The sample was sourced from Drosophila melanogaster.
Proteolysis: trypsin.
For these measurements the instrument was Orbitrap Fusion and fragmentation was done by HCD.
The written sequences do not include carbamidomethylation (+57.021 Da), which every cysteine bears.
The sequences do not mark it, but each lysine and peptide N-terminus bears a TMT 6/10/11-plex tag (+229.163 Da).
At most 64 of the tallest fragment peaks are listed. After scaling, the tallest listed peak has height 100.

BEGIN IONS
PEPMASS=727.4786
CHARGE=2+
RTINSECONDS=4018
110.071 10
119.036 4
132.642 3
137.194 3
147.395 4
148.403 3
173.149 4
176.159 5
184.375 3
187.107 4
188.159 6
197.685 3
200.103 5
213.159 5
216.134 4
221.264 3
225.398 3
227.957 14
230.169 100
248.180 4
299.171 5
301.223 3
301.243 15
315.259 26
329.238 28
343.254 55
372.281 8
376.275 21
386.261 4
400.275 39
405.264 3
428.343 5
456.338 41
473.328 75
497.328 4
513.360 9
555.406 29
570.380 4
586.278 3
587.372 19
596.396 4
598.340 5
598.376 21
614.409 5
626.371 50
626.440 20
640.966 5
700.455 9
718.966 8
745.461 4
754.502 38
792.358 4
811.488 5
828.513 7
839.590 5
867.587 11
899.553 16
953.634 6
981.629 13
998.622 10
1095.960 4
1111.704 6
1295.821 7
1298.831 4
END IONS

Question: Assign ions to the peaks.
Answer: whole tag (230.169) | y2 (473.328) | b1 (343.254) | b2 (456.338) | b5 (754.502) | b3 (555.406) | a1 (315.259) | y1 (376.275) | b4 (626.440) | y3 (587.372) | y6 (899.553) | b7 (981.629) | b6 (867.587) | y7 (998.622) | y4 (700.455) | precursor-NH3^2 (718.966) | y5 (828.513) | a7 (953.634) | y8 (1111.704) | IV internal (213.159) | a6 (839.590) | AQ internal (200.103) | y5-NH3 (811.488) | a2 (428.343) | VAQ internal (299.171)

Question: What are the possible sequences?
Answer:
  LIVAQINPK	99%

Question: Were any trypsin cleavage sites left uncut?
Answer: Zero missed sites.